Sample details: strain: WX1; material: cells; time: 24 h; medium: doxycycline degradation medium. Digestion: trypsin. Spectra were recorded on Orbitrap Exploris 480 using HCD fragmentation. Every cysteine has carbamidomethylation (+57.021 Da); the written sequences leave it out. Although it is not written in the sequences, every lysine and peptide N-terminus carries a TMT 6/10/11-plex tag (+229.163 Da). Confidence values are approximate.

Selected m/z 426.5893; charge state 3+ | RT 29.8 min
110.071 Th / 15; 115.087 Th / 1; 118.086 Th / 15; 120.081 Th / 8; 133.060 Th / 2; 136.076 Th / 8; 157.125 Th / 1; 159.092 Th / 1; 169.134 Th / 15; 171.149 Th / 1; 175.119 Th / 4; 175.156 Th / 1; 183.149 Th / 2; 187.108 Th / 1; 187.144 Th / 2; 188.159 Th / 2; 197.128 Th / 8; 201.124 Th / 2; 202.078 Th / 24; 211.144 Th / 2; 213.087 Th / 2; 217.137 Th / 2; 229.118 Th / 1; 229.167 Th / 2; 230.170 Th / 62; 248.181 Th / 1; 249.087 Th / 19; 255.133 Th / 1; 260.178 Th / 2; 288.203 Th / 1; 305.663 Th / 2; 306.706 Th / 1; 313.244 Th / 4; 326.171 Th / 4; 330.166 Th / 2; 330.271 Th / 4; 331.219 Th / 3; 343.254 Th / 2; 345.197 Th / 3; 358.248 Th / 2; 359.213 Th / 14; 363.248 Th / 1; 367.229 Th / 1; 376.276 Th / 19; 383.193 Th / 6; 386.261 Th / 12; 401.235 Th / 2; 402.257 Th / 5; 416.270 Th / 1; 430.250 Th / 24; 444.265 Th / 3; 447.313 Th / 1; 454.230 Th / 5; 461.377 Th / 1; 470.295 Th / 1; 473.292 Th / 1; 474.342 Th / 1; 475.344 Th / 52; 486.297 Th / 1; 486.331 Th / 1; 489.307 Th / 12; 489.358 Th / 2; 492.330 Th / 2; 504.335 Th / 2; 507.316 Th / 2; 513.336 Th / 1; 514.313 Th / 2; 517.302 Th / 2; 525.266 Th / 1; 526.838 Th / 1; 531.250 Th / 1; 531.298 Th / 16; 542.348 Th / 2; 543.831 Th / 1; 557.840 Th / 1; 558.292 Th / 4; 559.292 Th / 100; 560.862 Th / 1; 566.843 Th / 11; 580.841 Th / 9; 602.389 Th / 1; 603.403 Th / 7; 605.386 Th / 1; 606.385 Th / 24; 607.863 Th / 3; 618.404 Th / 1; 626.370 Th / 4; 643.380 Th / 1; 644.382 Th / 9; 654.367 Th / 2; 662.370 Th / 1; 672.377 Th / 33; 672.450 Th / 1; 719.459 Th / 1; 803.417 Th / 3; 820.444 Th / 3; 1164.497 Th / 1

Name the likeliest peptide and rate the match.
EAEIMKV (prob. 98%)

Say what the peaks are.
118.086: y_1 | 230.170: intact tag | 331.219: a_1 | 359.213: b_1 | 402.257: a_2 | 430.250: b_2 | 475.344: y_2 | 489.307: internal-MK | 531.298: a_3 | 559.292: b_3 | 580.841: b_6^2 | 602.389: internal-IMK | 606.385: y_3 | 644.382: a_4 | 654.367: b_4-H2O | 672.377: b_4 | 803.417: b_5

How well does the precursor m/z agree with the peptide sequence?
Against the calculated m/z of 426.5895, the error is -0.5 ppm.